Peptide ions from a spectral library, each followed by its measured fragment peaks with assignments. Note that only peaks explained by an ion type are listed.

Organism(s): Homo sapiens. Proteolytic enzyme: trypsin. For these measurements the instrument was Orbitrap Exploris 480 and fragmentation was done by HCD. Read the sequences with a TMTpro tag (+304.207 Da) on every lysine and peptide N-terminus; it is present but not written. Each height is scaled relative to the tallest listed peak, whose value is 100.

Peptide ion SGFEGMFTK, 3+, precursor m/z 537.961
120.081 (100) = imm. F; 221.128 (5) = int FT-CO
249.123 (2) = int FT; 305.214 (13) = intact tag
392.246 (7) = b1+; 449.268 (19) = b2+
451.320 (34) = y1+; 552.367 (30) = y2+
568.341 (10) = a3+; 596.336 (23) = b3+
681.426 (3) = y3-H2O+; 697.385 (4) = a4+
699.435 (8) = y3+; 725.380 (10) = b4+
782.400 (40) = b5+; 885.445 (5) = a6+
913.438 (5) = b6+
Match confidence: 0.99

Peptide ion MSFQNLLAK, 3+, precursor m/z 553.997
120.081 (100) = imm. F; 305.215 (22) = intact tag
436.255 (32) = b1+; 451.320 (66) = y1+
505.276 (29) = b2-H2O+; 522.357 (74) = y2+
523.288 (89) = b2+; 635.441 (30) = y3+
642.361 (13) = a3+; 652.345 (13) = b3-H2O+
670.355 (36) = b3+; 770.422 (8) = a4+
798.415 (24) = b4+; 884.465 (8) = a5+
912.459 (24) = b5+
Match confidence: 0.99